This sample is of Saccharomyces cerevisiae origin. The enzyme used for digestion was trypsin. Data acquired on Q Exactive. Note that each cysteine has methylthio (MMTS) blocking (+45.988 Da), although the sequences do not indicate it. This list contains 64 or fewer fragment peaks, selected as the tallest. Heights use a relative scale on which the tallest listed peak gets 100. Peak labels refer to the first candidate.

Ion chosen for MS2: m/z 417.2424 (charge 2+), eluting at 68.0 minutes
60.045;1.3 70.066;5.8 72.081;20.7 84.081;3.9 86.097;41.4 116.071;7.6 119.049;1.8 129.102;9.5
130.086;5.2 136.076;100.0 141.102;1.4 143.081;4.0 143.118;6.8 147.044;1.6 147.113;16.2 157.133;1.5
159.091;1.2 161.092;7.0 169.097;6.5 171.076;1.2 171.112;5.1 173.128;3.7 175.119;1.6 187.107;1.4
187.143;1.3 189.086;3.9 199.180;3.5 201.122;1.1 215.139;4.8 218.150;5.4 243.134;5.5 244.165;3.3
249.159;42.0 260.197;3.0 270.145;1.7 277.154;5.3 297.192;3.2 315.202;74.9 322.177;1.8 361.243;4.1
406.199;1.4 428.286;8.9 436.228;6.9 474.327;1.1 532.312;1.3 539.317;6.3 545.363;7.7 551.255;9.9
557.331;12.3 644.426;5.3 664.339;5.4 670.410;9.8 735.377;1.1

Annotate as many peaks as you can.
147.113 -> y1 | 218.150 -> y2 | 315.202 -> y3 | 428.286 -> y4 | 557.331 -> y5 | 670.410 -> y6 | 277.154 -> b2 | 406.199 -> b3 | 129.102 -> y1-H2O | 130.086 -> y1-NH3 | 201.122 -> y2-NH3 | 297.192 -> y3-H2O | 539.317 -> y5-H2O | 249.159 -> a2 | 141.102 -> internal PA-CO | 169.097 -> internal PA | 215.139 -> internal LE-CO | 243.134 -> internal LE | 70.066 -> immonium P | 84.081 -> immonium K-NH3 | 86.097 -> immonium L/I | 136.076 -> immonium Y

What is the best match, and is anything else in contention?
YLEIPAK (99%)

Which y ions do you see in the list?
y1, y2, y3, y4, y5 and y6.

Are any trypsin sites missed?
None present.

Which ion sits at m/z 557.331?
That's y5 at m/z 557.331, in other words the last 5 residues (EIPAK), charge 1+.

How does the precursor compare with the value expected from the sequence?
The computed m/z is 417.2420; the error is therefore +0.9 ppm.